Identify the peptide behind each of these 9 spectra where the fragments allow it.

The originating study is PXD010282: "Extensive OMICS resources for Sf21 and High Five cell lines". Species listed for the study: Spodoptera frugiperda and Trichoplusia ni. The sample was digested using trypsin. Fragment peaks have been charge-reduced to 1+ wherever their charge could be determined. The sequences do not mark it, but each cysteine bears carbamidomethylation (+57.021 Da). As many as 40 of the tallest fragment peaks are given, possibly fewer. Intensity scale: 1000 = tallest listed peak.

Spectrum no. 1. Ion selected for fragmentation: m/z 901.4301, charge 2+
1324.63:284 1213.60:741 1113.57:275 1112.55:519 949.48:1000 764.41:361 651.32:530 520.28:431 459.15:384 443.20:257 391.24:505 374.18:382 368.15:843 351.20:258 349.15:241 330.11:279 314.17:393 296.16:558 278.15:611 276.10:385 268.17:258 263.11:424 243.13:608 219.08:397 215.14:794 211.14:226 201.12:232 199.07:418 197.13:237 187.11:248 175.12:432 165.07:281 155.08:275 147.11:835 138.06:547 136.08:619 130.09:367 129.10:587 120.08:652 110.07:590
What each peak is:
mz,ion
147.11,y1 +K
278.15,y2 +M
391.24,y3 +L
520.28,y4 +E
651.32,y5 +M
764.41,y6 +L
949.48,y8 +GQ
1112.55,y9 +Y
1213.60,y10 +T
243.13,b2 +EL
314.17,b3 +A
129.10,y1-H2O
130.09,y1-NH3
1324.63,y11-NH3
296.16,b3-H2O
443.20,b4-H2O
215.14,a2
219.08,int(AM(+15.99))
276.10,int(M(+15.99)Q)
349.15,int(YGQ)
374.18,int(LME)
136.08,immonium Y
Plausible peptides:
1) ELAM(+15.99)QTYGQLMELMK [0.99]
Mods: oxidation on M4; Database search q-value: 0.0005; Observed mass: 1800.846 Da; Order not shown by the fragments: E1-L2, M4-Q5, G8-Q9

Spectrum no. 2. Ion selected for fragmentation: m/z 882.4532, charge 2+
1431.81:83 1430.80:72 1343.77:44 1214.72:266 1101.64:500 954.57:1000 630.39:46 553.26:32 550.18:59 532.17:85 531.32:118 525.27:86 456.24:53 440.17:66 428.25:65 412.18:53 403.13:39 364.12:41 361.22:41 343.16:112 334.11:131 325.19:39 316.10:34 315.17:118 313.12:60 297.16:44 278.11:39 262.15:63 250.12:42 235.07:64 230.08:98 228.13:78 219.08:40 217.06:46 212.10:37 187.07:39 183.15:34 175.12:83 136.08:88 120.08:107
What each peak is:
mz,ion
175.12,y1 +R
262.15,y2 +S
361.22,y3 +V
531.32,y5 +GL
630.39,y6 +V
954.57,y9 +PNL
1101.64,y10 +F
1214.72,y11 +L
1343.77,y12 +E
1430.80,y13 +S
187.07,b2 +DA
334.11,b3 +M(+15.99)
550.18,b5 +SE
316.10,b3-H2O
403.13,b4-H2O
532.17,b5-H2O
212.10,int(PN)
217.06,int(M(+15.99)S-H2O)
219.08,int(AM(+15.99))
228.13,int(NL)
235.07,int(M(+15.99)S)
325.19,int(PNL)
364.12,int(M(+15.99)SE)
120.08,immonium F
1431.81,y13 M+1
Plausible peptides:
1) DAM(+15.99)SELFPNLVGLVSR [0.99]
Mods: oxidation on M3; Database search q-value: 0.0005; Observed mass: 1762.892 Da; Order not shown by the fragments: D1-A2, P8-L10, G12-L13

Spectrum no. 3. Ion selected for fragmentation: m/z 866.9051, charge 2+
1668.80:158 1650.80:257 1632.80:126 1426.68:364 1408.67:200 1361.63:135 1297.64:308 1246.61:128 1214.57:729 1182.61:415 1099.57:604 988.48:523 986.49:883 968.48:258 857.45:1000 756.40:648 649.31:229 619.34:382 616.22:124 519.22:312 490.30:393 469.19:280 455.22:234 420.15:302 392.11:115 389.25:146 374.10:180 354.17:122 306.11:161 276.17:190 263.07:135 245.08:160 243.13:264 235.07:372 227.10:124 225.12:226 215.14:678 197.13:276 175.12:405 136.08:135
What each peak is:
mz,ion
175.12,y1 +R
276.17,y2 +T
389.25,y3 +L
490.30,y4 +T
619.34,y5 +E
756.40,y6 +H
857.45,y7 +T
986.49,y8 +E
1099.57,y9 +L
1246.61,y10 +M(+15.99)
1361.63,y11 +D
243.13,b2 +EL
968.48,y8-H2O
1182.61,y10-CH4SO
1297.64,y11-CH4SO
1426.68,y12-CH4SO
225.12,b2-H2O
354.17,b3-H2O
469.19,b4-H2O
616.22,b5-H2O
215.14,a2
235.07,int(DM(+15.99)-CO)
245.08,int(ED)
263.07,int(DM(+15.99))
374.10,int(EDM(+15.99)-H2O)
392.11,int(EDM(+15.99))
Plausible peptides:
1) ELEDM(+15.99)LETHETLTR [0.99]
Mods: oxidation on M5; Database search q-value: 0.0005; Observed mass: 1731.796 Da; Order not shown by the fragments: E1-L2

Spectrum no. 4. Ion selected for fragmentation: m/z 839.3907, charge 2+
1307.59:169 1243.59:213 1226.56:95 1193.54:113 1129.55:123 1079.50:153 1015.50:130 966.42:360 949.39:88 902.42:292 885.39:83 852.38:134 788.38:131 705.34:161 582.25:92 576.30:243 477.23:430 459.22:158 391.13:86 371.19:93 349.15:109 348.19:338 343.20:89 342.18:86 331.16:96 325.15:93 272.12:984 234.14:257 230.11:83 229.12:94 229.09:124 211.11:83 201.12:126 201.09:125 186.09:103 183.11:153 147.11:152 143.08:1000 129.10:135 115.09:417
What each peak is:
mz,ion
147.11,y1 +K
234.14,y2 +S
348.19,y3 +N
477.23,y4 +E
576.30,y5 +V
705.34,y6 +E
852.38,y7 +M(+15.99)
966.42,y8 +N
1079.50,y9 +L
1193.54,y10 +N
1307.59,y11 +N
143.08,b2 +AA
272.12,b3 +E
371.19,b4 +V
129.10,y1-H2O
331.16,y3-NH3
459.22,y4-H2O
788.38,y7-CH4SO
902.42,y8-CH4SO
949.39,y8-NH3
1015.50,y9-CH4SO
1129.55,y10-CH4SO
1243.59,y11-CH4SO
582.25,b6-NH3
115.09,a2
343.20,a4
201.09,int(AE)
201.12,int(EV-CO)
211.11,int(EV-H2O)
229.09,int(NN)
229.12,int(EV)
342.18,int(NNL)
391.13,int(NM(+15.99)E)
Plausible peptides:
1) AAEVNNLNM(+15.99)EVENSK [0.99]
Mods: oxidation on M9; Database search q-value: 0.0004; Observed mass: 1676.767 Da; Order not shown by the fragments: none

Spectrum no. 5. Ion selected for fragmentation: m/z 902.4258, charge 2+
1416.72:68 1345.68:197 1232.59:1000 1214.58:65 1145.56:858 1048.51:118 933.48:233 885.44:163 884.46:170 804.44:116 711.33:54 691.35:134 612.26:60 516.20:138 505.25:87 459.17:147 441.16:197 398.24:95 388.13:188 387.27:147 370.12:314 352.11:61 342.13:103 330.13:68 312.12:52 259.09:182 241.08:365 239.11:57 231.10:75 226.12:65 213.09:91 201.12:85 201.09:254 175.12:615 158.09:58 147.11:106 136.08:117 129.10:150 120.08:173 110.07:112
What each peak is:
mz,ion
175.12,y1 +R
505.25,y4 +AQM
691.35,y6 +SV
804.44,y7 +L
933.48,y8 +E
1048.51,y9 +D
1145.56,y10 +P
1232.59,y11 +S
1345.68,y12 +I
1416.72,y13 +A
259.09,b2 +EE
388.13,b3 +E
459.17,b4 +A
158.09,y1-NH3
1214.58,y11-H2O
241.08,b2-H2O
370.12,b3-H2O
441.16,b4-H2O
231.10,a2
201.09,int(EA)
201.12,int(IS)
213.09,int(PD)
312.12,int(EEA-H2O)
330.13,int(EEA)
342.13,int(PDE)
Plausible peptides:
1) EEEAISPDELSVAQMR [0.99]
Mods: none; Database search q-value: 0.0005; Observed mass: 1802.837 Da; Order not shown by the fragments: S11-V12, A13-M15

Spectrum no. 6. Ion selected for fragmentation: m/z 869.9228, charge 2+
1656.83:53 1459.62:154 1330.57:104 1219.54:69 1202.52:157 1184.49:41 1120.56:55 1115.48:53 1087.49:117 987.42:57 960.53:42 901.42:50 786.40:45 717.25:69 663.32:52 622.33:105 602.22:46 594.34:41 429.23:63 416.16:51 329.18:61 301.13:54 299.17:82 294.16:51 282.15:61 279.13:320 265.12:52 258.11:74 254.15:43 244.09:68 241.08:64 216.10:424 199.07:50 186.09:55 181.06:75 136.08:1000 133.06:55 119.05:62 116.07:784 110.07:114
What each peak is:
mz,ion
186.09,b2 +QG
299.17,b3 +I
663.32,y5-CH4SO
960.53,y8-CH4SO
1120.56,y9-CH4SO
282.15,b3-NH3
136.08,immonium Y
Plausible peptides:
1) QGIQQCALINQYM(+15.99)R [0.60]
2) something else [0.40]
Observed mass: 1737.831 Da

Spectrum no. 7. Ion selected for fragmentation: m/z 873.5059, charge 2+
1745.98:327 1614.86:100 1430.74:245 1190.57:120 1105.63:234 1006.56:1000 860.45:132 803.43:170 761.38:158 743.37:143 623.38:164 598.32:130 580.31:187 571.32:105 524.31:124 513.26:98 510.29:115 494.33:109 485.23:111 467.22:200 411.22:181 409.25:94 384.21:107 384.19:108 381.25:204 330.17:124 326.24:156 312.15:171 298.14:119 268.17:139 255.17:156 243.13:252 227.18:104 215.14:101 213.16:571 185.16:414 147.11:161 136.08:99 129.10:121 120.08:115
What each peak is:
mz,ion
147.11,y1 +K
409.25,y3 +YV
623.38,y5 +TI
1006.56,y9
1105.63,y10 +V
213.16,b2 +VI
326.24,b3 +L
129.10,y1-H2O
524.31,b5-H2O
185.16,a2
215.14,int(TI)
227.18,int(IL)
243.13,int(LE)
312.15,int(LES-H2O)
330.17,int(LES)
384.19,int(PGTQ)
485.23,int(PGTQT)
598.32,int(PGTQTI)
136.08,immonium Y
Plausible peptides:
1) VILESVVPGTQTIYVK [0.90]
Mods: none; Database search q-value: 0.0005; Observed mass: 1744.997 Da; Order not shown by the fragments: V1-I2, E4-V6, P8-Q11, T12-I13, Y14-V15

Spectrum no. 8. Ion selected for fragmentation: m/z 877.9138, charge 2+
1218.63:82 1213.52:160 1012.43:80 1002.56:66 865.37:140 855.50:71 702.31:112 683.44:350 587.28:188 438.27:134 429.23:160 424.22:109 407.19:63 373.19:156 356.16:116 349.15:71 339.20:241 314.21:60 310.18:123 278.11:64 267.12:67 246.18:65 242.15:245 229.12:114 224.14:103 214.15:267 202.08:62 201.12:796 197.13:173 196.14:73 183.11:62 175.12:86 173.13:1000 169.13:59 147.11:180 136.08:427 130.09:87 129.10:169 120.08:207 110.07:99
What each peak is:
mz,ion
147.11,y1 +K
310.18,y2 +Y
424.22,y3 +N
587.28,y4 +Y
702.31,y5 +D
865.37,y6 +Y
1012.43,y7 +F
1213.52,y9 +SN
201.12,b2 +TV
314.21,b3 +L
429.23,b4 +D
129.10,y1-H2O
130.09,y1-NH3
407.19,y3-NH3
183.11,b2-H2O
173.13,a2
202.08,int(SN)
229.12,int(LD)
278.11,int(YN)
349.15,int(SNF)
120.08,immonium F
136.08,immonium Y
Plausible peptides:
1) TVLDISNFYDYNYK [0.99]
Mods: none; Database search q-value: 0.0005; Protein's organism: Spodoptera frugiperda; Observed mass: 1753.813 Da; Order not shown by the fragments: T1-V2, S6-N7

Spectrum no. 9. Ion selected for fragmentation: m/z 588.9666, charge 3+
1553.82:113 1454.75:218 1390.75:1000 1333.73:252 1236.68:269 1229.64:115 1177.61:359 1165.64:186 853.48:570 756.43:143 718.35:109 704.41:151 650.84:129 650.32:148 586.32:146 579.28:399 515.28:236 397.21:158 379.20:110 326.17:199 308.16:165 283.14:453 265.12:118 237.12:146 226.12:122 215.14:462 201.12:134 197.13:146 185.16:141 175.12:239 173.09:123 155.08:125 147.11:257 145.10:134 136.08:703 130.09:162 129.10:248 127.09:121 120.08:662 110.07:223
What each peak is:
mz,ion
175.12,y1 +R
1229.64,y10
650.84,y11^2 +A
1454.75,y13 +GP
1165.64,y10-CH4SO
1236.68,y11-CH4SO
1333.73,y12-CH4SO
1390.75,y13-CH4SO
1553.82,y14-CH4SO
283.14,a2
226.12,int(GPA)
120.08,immonium F
136.08,immonium Y
Plausible peptides:
1) FYGPAQM(+15.99)TQIRPSPR [0.90]
Mods: oxidation on M7; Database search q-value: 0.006; Observed mass: 1763.878 Da; Order not shown by the fragments: F1-Y2, G3-P4, Q6-P14